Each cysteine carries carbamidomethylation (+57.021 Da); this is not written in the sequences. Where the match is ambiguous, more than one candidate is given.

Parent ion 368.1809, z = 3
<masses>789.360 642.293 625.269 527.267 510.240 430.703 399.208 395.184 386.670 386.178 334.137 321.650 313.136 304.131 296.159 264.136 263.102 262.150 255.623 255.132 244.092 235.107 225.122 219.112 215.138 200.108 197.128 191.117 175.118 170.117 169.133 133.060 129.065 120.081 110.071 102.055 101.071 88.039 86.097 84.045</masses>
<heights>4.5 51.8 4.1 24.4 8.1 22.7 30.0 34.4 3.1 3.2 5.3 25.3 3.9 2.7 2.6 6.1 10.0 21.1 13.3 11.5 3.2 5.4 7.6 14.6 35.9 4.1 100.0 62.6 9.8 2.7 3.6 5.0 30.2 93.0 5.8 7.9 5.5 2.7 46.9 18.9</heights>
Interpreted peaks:
84.045	immonium E-H2O
86.097	immonium L/I
88.039	immonium D
101.071	immonium Q
102.055	a1
110.071	immonium H
120.081	immonium F
175.118	y1
191.117	internal AF-CO
200.108	y3²⁺
215.138	a2
219.112	internal AF
225.122	b2-H2O
235.107	internal FD-CO
244.092	internal DQ
255.132	y4-H2O²⁺
255.623	y4-NH3²⁺
262.150	y2
263.102	internal FD
264.136	y4²⁺
296.159	b3-H2O
313.136	y5-NH3²⁺
321.650	y5²⁺
334.137	internal AFD
386.178	y6-H2O²⁺
386.670	y6-NH3²⁺
395.184	y6²⁺
399.208	y3
430.703	y7²⁺
510.240	y4-NH3
527.267	y4
625.269	y5-NH3
642.293	y5
789.360	y6
Interpretation: EIAFDQHSR
P(correct): 99%
Molecular formula: C47H71N15O16 | Calculated mass: 1101.5203 Da | Explained intensity: 81% | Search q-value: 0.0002

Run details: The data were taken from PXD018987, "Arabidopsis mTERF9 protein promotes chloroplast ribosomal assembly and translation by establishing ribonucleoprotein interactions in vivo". Sampled organism(s): Arabidopsis thaliana. Enzyme used for proteolysis: trypsin. MS instrument: Q Exactive.